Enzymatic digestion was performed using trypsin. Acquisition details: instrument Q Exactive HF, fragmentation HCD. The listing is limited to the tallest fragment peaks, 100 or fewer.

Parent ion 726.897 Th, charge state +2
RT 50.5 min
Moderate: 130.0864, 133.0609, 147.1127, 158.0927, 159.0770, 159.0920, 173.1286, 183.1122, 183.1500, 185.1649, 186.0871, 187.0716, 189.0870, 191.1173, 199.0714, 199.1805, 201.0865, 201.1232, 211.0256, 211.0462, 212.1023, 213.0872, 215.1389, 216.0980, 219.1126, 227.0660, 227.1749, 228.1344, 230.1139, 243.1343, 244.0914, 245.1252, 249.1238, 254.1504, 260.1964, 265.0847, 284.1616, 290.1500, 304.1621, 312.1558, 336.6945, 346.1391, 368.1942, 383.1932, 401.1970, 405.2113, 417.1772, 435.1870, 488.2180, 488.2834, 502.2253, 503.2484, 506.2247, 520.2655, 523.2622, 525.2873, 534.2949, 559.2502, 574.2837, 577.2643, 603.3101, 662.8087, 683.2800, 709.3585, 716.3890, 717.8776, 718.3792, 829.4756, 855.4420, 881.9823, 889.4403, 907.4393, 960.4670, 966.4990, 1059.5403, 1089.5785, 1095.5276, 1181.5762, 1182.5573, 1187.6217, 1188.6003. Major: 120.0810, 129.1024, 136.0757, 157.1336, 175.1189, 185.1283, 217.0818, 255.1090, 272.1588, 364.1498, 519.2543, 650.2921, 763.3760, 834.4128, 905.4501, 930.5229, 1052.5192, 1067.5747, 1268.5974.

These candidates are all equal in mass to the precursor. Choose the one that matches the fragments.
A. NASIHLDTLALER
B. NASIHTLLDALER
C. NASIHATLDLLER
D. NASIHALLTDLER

It's B: NASIHTLLDALER. b and y ions matched: 8 for A, 11 for B, 7 for C and 7 for D.

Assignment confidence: confident, 99%
Fragment matches: {"y8": 930.5229, "y1": 175.1189, "y9": 1067.5747, "b3-H2O": 255.1090, "b2": 186.0871, "y9-H2O++": 525.2873, "y4": 488.2834, "precursor-NH3++": 718.3792, "y9++": 534.2949, "y7": 829.4756, "a2": 158.0927, "y6": 716.3890, "b5": 523.2622, "y2": 304.1621, "y5": 603.3101, "a3": 245.1252, "b4-H2O": 368.1942}